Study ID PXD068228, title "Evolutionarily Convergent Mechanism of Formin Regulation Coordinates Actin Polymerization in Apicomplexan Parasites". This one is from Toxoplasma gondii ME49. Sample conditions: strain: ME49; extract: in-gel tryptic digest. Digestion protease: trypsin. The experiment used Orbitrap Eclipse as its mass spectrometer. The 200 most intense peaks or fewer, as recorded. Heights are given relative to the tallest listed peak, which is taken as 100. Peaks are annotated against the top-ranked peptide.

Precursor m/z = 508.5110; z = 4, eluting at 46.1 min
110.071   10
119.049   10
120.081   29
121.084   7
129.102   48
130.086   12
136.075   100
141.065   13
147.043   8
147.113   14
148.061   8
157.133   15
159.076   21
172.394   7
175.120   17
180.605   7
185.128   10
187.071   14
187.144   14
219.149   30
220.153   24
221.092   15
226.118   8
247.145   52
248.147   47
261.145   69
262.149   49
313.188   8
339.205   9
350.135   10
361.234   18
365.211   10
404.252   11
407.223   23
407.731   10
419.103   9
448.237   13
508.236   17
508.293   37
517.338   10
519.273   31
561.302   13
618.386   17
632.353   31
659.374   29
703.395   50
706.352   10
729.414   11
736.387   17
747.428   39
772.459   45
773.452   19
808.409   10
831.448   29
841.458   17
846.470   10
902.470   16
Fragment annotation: 147.113 y1, 404.252 y3, 517.338 y4, 618.386 y5, 747.428 y6, 736.387 y13++, 841.458 y15++, 561.302 y15+++, 221.092 b2, 350.135 b3, 129.102 y1-H2O, 130.086 y1-NH3, 729.414 y6-H2O, 365.211 y6-H2O++, 110.071 immonium H, 136.075 immonium Y
Peptide: YGEPIHAQGMTVETLKEK
Confidence: 0.90
Modifications: none; Formula: C89H143N23O29S; Monoisotopic mass: 2030.0143 Da; Precursor error: +0.3 ppm; Share of listed intensity explained: 29%; Bond coverage: 8 of 17; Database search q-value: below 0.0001; Source protein: Acyltransferase domain-containing protein (TGME49_240860, A0A125YWP9); Residues: 230-247; Species: Toxoplasma gondii; Observed mass: 2030.015 Da; Residues the ladder does not order: Y1-G2, P4-I5, H6-V12, K16-E17